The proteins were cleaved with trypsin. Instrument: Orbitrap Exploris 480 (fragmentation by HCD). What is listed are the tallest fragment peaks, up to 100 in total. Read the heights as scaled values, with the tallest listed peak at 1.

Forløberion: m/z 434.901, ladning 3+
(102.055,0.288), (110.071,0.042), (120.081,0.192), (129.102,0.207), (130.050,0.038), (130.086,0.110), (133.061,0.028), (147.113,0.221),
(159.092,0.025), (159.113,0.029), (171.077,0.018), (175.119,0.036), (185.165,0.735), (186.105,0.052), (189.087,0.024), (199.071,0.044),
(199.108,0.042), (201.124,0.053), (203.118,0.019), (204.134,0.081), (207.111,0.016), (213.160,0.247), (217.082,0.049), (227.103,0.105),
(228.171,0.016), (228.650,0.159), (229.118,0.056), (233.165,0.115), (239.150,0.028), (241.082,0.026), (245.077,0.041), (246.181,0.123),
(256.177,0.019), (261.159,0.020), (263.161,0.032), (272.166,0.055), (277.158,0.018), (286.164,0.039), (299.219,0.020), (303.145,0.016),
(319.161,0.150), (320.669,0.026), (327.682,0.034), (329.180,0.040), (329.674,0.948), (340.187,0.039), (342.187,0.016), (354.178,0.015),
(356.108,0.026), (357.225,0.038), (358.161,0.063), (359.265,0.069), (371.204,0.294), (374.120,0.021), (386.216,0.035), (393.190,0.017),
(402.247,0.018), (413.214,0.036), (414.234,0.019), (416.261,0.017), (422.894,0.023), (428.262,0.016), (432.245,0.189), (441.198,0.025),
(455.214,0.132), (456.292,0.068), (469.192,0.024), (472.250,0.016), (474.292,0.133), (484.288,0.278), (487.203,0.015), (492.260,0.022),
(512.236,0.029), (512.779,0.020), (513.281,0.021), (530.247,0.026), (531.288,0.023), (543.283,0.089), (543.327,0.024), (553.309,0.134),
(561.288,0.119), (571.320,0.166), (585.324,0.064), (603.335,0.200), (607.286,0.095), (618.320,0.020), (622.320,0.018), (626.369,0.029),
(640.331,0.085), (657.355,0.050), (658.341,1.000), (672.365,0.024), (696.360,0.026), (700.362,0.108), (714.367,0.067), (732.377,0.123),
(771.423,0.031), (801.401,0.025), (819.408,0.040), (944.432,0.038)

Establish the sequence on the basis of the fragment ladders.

The precursor's neutral mass is 1301.681 Da, given m/z 434.901 and charge 3+.

Here is the y series, read from the C-terminus and starting from water plus a proton (19.018):
y1 147.113: +128.095 = K
y2 246.181: +99.068 = V
y3 359.265: +113.084 = L/I
y4 474.292: +115.027 = D
y5 603.335: +129.043 = E
y6 732.377: +129.042 = E
y7 819.408: +87.031 = S
From: last y ion; to: whole peptide (MH+); difference: 483.28 = an unresolved gap

From the N-terminus, the b series, with one proton (1.007) as its origin:
b2 256.177: +255.170 = a gap that fits R + V (order open)
b3 371.204: +115.027 = D
b4 484.288: +113.084 = L/I
b5 571.320: +87.032 = S
b6 700.362: +129.042 = E
b8 944.432: +244.070 = a gap that fits D + E, or M(+15.99) + P (order open)
From the last b ion to the whole peptide (MH+ - H2O): 340.25 = an unresolved gap

Combined: <gap 255.170>DLSEEDLVK. These steps give only the mass of each gap. Mass does not tell L from I, so L stands for either.

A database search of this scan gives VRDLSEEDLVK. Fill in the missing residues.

Gap 255.170 -> VR (255.170)
Whole peptide: calculated 1301.683 Da, measured 1301.681.

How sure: 0.99
Fragment ions: {"imm E": 102.055, "b2-NH3++": 120.081, "y1-H2O": 129.102, "y1-NH3": 130.086, "y1": 147.113, "b3++": 186.105, "y2-H2O": 228.171, "b2-NH3": 239.150, "y2": 246.181, "b2": 256.177, "b5-H2O++": 277.158, "b5++": 286.164, "b3-NH3": 354.178, "EED-H2O internal": 356.108, "EDL internal": 358.161, "y3": 359.265, "b3": 371.204, "EED internal": 374.120, "a4": 456.292, "RDLS internal": 472.250, "y4": 474.292, "b4": 484.288, "EEDL internal": 487.203, "a5": 543.327, "b5-H2O": 553.309, "b5": 571.320, "y5-H2O": 585.324, "y5": 603.335, "a6": 672.365, "b6": 700.362, "y6-H2O": 714.367, "y6": 732.377, "y7-H2O": 801.401, "y7": 819.408, "b8": 944.432}